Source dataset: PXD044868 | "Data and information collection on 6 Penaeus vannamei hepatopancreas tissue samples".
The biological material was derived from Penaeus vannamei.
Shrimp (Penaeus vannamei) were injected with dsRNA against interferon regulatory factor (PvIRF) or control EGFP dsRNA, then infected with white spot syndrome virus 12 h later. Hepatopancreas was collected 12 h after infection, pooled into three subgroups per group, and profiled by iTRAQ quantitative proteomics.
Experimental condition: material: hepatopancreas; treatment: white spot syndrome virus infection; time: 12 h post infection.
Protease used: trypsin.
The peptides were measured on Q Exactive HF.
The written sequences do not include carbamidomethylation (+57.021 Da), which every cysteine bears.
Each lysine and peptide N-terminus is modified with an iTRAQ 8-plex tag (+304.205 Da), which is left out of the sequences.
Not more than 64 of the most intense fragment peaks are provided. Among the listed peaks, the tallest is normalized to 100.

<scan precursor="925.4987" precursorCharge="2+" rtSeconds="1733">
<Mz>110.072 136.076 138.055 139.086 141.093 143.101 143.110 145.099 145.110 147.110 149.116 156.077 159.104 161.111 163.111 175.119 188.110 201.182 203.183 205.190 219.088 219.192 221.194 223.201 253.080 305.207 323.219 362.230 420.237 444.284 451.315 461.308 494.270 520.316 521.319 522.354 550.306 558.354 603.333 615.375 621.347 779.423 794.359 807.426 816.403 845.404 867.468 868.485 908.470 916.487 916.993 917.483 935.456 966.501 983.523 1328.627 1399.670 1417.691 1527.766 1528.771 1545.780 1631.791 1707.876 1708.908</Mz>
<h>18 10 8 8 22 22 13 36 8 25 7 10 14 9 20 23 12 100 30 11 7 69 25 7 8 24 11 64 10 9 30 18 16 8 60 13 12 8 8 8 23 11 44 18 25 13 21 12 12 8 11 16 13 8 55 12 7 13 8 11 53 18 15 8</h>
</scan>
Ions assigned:
- 136.076: imm Y
- 451.315: y1
- 461.308: b1
- 522.354: y2
- 867.468: y5
- 868.485: b4
- 916.487: p-H2O++
- 916.993: p-NH3++
- 966.501: b5-NH3
- 983.523: b5
- 1328.627: b8
- 1399.670: b9
Match: RYPFDSEEAK
Reliability: secure
Other contenders: -
Molecular formula: C69[13C]14H128N20[15N]2O25
Calculated monoisotopic mass: 1848.9831 Da
Share of listed intensity explained: 16%
Cleavages seen: 5 of 9
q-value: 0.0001
Source protein: Ribonucleoside-diphosphate reductase (C7M84_019411, A0A3R7NNT8)
Position in protein: 527-536
Measured neutral mass: 1848.983 Da
Cleavage: one end was not made by the enzyme
Order not shown by the fragments: Y2-F4, S6-E8